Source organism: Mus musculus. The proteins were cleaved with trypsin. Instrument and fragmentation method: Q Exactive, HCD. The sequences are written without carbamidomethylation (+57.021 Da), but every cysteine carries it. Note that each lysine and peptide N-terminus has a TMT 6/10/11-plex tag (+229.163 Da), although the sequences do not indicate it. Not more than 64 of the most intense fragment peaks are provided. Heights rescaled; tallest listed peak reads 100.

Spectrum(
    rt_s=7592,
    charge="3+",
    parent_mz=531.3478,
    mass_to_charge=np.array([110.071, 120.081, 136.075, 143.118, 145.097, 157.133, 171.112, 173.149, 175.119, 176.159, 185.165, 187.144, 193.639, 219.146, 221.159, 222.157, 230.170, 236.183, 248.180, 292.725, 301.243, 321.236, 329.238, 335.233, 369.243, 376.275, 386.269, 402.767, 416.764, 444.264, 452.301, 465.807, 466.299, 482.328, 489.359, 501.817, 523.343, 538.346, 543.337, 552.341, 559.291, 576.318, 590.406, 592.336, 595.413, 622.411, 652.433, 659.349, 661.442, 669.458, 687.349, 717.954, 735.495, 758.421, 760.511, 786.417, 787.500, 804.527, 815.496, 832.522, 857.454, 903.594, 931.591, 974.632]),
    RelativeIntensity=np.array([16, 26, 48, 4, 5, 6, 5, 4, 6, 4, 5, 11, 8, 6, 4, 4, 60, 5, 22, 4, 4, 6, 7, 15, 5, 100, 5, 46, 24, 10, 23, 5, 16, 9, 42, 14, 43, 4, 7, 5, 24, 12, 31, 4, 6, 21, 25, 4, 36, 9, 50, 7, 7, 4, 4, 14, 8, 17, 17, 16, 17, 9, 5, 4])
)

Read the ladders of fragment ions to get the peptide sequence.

With a charge of 3+, the precursor at m/z 531.3478 amounts to 1591.022 Da as a neutral molecule.

We read the y series from the C-terminus, starting from water plus a proton (19.018):
y1 376.275: +357.257 = K(+229.16)
y2 489.359: +113.084 = L/I
y3 590.406: +101.047 = T
y4 661.442: +71.036 = A
y5 760.511: +99.069 = V
Beyond the last y ion, up to the whole peptide (MH+): 831.52 = a stretch of undetermined residues

b ladder, starting at 1.007 for a proton, read from the N-terminus:
b1 386.269: +385.262 = R with the terminal +229.16
b? 669.458: +283.189 = a stretch of undetermined residues
b? 832.522: +163.064 = Y
b? 931.591: +99.069 = V

Result: R[gap 283.189]YVATLK, incomplete where a mass is shown. Read L as L or I.

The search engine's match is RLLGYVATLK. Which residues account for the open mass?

- LLG: calculated 283.190, observed 283.189
Whole peptide: calculated 1591.023 Da, measured 1591.022.

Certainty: secure, 99%
Matched peaks: 376.275 -> y1, 230.170 -> tag ion, 136.075 -> Imm-Y, 489.359 -> y2, 661.442 -> y4, 590.406 -> y3, 652.433 -> b4-NH3, 416.764 -> b5²⁺, 815.496 -> b5-NH3, 804.527 -> a5, 832.522 -> b5, 466.299 -> b6²⁺, 335.233 -> b4²⁺, 501.817 -> b7²⁺, 903.594 -> a6, 669.458 -> b4, 482.328 -> b2-NH3, 193.639 -> b1²⁺, 543.337 -> b8-H2O²⁺, 595.413 -> b3-NH3, 931.591 -> b6, 171.112 -> LG internal, 552.341 -> b8²⁺, 386.269 -> b1, 760.511 -> y5, 143.118 -> LG-CO internal
Likely also present: VDDQVAIVFK [z=3] - 444.264 -> b2, 523.343 -> y2, 559.291 -> b3, 622.411 -> y3, 687.349 -> b4, 735.495 -> y4, 786.417 -> b5, 857.454 -> b6